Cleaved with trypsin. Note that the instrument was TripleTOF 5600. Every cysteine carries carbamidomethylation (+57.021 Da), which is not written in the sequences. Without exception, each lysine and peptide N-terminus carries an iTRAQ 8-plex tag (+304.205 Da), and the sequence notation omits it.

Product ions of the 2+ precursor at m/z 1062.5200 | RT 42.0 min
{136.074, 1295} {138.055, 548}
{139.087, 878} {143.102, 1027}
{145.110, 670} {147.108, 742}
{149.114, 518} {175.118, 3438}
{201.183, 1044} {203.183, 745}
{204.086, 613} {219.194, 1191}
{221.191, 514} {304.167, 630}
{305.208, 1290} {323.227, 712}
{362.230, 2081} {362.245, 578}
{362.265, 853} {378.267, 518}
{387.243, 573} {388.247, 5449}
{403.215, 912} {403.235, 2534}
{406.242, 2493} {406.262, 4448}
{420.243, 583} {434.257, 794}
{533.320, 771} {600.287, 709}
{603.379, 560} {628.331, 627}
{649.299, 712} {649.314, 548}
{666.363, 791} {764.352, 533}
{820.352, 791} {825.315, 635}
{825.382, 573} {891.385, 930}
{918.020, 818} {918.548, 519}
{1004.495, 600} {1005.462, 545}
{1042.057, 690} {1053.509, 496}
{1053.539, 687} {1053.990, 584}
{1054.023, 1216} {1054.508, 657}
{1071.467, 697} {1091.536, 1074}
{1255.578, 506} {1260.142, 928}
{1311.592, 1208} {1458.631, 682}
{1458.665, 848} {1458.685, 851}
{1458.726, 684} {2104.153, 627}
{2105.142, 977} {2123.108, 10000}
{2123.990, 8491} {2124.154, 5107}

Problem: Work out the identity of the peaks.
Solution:
175.118 → y_1
403.235 → y_3
649.299 → y_5
820.352 → y_7
891.385 → y_8
1004.495 → y_9
1091.536 → y_10
1311.592 → y_12
1458.665 → y_13
406.262 → b_1
1458.726 → b_11-NH3
378.267 → a_1
1053.509 → precursor-H2O++
1054.023 → precursor-NH3++
136.074 → immonium Y

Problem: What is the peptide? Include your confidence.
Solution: TPYFGYSIAGNMDLDR
Confidence: very high, 99%

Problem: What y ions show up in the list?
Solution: y1, y3, y5, y7, y8, y9, y10, y12 and y13.

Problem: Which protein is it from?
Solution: Integrin subunit alpha 6 (ITGA6, A0ABI7ZUC6), residues 468 to 483.

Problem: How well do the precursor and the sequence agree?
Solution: Theoretical m/z 1062.5223; mass error -2.2 ppm.